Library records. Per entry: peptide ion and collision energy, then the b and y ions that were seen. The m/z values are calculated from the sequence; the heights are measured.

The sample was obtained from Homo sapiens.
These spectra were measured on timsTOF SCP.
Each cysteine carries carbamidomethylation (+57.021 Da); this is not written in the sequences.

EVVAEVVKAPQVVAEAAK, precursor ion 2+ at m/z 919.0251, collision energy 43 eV
399.224 999 b4
528.266 464 b5
588.335 71 y6
627.335 716 b6
726.403 590 b7
815.462 71 y8
912.515 456 y9
925.535 472 b9
983.552 763 y10
1111.647 378 y11
1210.715 354 y12

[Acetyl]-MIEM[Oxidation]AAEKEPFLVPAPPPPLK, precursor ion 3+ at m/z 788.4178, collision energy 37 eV
324.708 999 y6²⁺
563.220 575 b4
634.258 547 b5
705.295 410 b6
816.498 370 y8
834.337 424 b7

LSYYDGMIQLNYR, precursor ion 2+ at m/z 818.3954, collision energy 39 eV
452.225 891 y3
565.309 776 y4
693.368 999 y5
806.452 507 y6
830.339 577 b7
937.492 592 y7
943.423 546 b8
994.514 492 y8
1272.604 761 y10

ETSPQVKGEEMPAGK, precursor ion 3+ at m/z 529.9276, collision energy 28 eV
473.737 999 y9²⁺
503.265 608 y5
635.827 791 y12²⁺
679.343 308 y13²⁺
946.466 275 y9
1045.535 475 y10
1173.593 208 y11

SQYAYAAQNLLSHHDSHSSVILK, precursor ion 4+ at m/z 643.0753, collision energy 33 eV
216.098 686 b2
260.197 571 y2
373.281 931 y3
379.161 571 b3
435.756 564 y8²⁺
450.198 612 b4
493.269 619 y9²⁺
559.381 449 y5
613.262 775 b5
630.328 720 y11²⁺
646.413 320 y6
673.844 673 y12²⁺
730.386 999 y13²⁺
755.336 428 b7
783.472 550 y7
786.928 68 y14²⁺
843.950 462 y15²⁺
870.504 639 y8
883.394 231 b8
907.979 768 y16²⁺
943.498 632 y17²⁺
979.016 571 y18²⁺
985.531 679 y9
1060.548 578 y19²⁺
1346.681 136 y12

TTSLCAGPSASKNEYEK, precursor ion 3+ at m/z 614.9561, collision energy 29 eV
290.135 348 b3
403.219 162 b4
439.219 429 y3
484.738 586 y8²⁺
528.254 133 y9²⁺
563.249 364 b5
568.261 295 y4
576.780 453 y10²⁺
581.282 514 b12²⁺
605.291 445 y11²⁺
634.286 348 b6
640.810 999 y12²⁺
682.304 271 y5
720.825 780 y13²⁺
777.367 368 y14²⁺
820.883 554 y15²⁺
871.407 320 y16²⁺
897.431 239 y7
968.468 283 y8
1055.500 259 y9
1152.553 113 y10
1209.575 194 y11

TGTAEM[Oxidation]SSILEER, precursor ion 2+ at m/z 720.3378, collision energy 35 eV
260.124 413 b3
304.162 194 y2
331.161 268 b4
433.204 685 y3
460.204 999 b5
546.288 768 y4
607.239 169 b6
659.372 219 y5
694.271 599 b7
746.404 256 y6
781.303 87 b8
833.436 685 y7
894.387 384 b9
980.472 516 y8
1007.471 145 b10
1109.514 706 y9
1180.551 116 y10

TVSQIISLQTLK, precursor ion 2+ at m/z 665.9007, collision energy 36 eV
201.123 705 b2
361.245 999 y3
416.214 767 b4
489.303 642 y4
529.298 758 b5
602.387 606 y5
642.382 820 b6
689.419 847 y6
802.503 705 y7
915.587 660 y8
1043.646 571 y9
1130.678 624 y10

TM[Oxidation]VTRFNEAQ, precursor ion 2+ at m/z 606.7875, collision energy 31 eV
764.369 702 y6
866.419 198 b7
964.485 999 y8
995.461 732 b8
1066.499 514 b9

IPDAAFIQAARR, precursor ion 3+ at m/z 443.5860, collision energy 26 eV
357.722 628 y6²⁺
466.775 999 y8²⁺
468.245 496 b5
473.294 572 y4
502.293 873 y9²⁺
559.807 616 y10²⁺
601.353 333 y5
608.333 647 y11²⁺
615.314 364 b6
714.437 478 y6
861.505 94 y7
932.542 521 y8

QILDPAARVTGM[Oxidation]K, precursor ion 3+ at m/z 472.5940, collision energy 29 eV
351.170 427 y3
425.234 999 y8²⁺
433.248 573 b8²⁺
473.761 696 y9²⁺
531.274 573 y10²⁺
561.817 471 b11²⁺
587.816 887 y11²⁺
707.387 511 y6
709.388 247 b7
778.424 483 y7
849.461 471 y8
946.514 286 y9
1061.541 415 y10